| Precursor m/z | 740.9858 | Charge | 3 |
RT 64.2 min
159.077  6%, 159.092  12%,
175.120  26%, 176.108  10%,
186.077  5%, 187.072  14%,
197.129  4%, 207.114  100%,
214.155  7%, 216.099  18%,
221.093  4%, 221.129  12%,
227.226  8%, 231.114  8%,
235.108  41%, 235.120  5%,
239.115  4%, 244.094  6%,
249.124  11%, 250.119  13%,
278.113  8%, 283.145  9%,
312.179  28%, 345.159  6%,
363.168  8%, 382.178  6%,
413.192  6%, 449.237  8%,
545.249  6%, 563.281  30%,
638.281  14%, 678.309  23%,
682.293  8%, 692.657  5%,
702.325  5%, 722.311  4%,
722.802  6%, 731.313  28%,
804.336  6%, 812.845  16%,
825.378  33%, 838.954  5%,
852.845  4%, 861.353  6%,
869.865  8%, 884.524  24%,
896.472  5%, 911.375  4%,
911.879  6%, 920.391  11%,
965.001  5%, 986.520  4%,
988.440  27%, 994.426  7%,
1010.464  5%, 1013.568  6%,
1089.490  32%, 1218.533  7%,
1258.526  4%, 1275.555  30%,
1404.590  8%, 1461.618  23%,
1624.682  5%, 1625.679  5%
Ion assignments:
- int GE-CO, 159.08
- y1, 175.12
- int GE, 187.07
- a2, 207.11
- int TN, 216.10
- int YG, 221.09
- int FT-CO, 221.13
- int FT-H2O, 231.11
- b2, 235.11
- int GEG, 244.09
- int FT, 249.12
- int NY-CO, 250.12
- int NY, 278.11
- y2, 312.18
- int FTN-H2O, 345.16
- int FTN, 363.17
- b3, 382.18
- y6++, 413.19
- y3, 449.24
- y8++, 545.25
- y4, 563.28
- y10++, 638.28
- y5, 678.31
- y12-H2O++, 722.31
- y12-NH3++, 722.80
- y12++, 731.31
- y13-NH3++, 804.34
- y13++, 812.85
- y6, 825.38
- y14-NH3++, 861.35
- y14++, 869.87
- y15-NH3++, 911.88
- y15++, 920.39
- y7, 988.44
- y8, 1089.49
- y9, 1218.53
- y10-NH3, 1258.53
- y10, 1275.56
- y11, 1404.59
- y12, 1461.62
- y13, 1624.68
- y13 isotope, 1625.68
Peptide call: AYFTNYGEGETYFDNHHR (99%)
Modifications: none | Monoisotopic mass: 2219.9297 Da | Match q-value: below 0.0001 | Taxon: Danio rerio

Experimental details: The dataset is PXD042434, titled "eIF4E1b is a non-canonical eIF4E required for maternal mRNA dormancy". Species sampled: Danio rerio. Cleavage enzyme: trypsin. Precursor fragmentation: HCD.